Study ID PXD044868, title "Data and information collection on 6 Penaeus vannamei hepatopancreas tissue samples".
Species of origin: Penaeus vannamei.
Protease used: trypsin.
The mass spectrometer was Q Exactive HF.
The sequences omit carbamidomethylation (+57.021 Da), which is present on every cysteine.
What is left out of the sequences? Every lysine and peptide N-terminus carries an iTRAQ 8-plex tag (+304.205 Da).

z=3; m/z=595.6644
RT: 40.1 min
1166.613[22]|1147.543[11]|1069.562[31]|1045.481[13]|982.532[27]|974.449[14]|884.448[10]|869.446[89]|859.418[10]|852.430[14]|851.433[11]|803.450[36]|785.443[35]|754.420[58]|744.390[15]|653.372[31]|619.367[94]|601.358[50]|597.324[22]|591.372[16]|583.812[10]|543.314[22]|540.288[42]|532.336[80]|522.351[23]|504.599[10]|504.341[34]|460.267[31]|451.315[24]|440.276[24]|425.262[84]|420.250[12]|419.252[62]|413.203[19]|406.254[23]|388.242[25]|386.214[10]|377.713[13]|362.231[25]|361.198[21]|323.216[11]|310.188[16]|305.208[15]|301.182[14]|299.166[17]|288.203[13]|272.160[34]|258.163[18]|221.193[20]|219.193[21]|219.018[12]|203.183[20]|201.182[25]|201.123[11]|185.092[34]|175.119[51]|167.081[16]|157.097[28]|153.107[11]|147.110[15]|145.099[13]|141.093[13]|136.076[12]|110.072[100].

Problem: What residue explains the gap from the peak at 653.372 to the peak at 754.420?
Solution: They sit 101.048 apart, and that matches threonine (T) (residue mass 101.048).

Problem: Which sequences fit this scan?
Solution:
- GGLSPSIDTLDHIR, probability 0.99

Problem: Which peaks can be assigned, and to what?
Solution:
110.072 → immonium H
157.097 → int SP-CO
167.081 → int SP-H2O
175.119 → y1
185.092 → int SP
201.123 → int LS
288.203 → y2
362.231 → b1
377.713 → y6(2+)
413.203 → int PSID
419.252 → b2
425.262 → y3
504.341 → a3
532.336 → b3
540.288 → y4
583.812 → y10(2+)
591.372 → a4
601.358 → b4-H2O
619.367 → b4
653.372 → y5
754.420 → y6
785.443 → b6-H2O
803.450 → b6
851.433 → y7-H2O
869.446 → y7
982.532 → y8
1069.562 → y9
1166.613 → y10